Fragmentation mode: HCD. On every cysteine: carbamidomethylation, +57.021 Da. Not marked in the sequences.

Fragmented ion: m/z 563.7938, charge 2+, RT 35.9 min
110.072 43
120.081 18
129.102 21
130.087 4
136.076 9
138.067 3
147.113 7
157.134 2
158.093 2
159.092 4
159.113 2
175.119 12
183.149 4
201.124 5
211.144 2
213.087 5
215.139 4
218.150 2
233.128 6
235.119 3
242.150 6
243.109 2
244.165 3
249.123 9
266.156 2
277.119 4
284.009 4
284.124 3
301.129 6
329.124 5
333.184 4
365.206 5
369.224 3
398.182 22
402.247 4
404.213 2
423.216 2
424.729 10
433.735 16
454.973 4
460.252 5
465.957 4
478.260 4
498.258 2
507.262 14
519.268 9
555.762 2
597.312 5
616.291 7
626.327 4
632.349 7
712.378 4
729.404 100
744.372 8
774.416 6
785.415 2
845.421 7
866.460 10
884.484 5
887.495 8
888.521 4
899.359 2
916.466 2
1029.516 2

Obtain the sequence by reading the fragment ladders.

In neutral form, the 2+ precursor at m/z 563.7938 has a mass of 1125.573 Da.

y ions, from the C-terminus, starting at water plus a proton (19.018):
y1 175.119: +156.101 = R
y3 333.184: +158.065 = a mass that would fit A + S, or G + T
y4 519.268: +186.084 = W
y5 632.349: +113.081 = L/I
y6 729.404: +97.055 = P
y7 866.460: +137.056 = H
y8 1029.516: +163.056 = Y
Subtract the last y ion from the whole peptide (MH+): 97.06 = P

Sequence with mass gaps: PYHPLW[gap 158.065]R. I and L are not distinguished.

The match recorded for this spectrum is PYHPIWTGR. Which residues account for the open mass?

158.065 = TG (calculated 158.069)
Total: 1125.572 Da calculated, 1125.573 Da from the precursor.

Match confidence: 99%
Matched peaks: y6 729.404 | imm(H) 110.072 | b3 398.182 | y7^2+ 433.735 | y1 175.119 | y7 866.460 | y7-18^2+ 424.729 | y4 519.268 | imm(Y) 136.076 | y5 632.349 | a2 233.128 | internal YH 301.129 | y6^2+ 365.206 | internal PI-28 183.149 | y6-17 712.378 | imm(W) 159.092 | y3 333.184 | internal HP 235.119 | y8 1029.516 | b2-18 243.109 | internal PI 211.144 | y1-17 158.093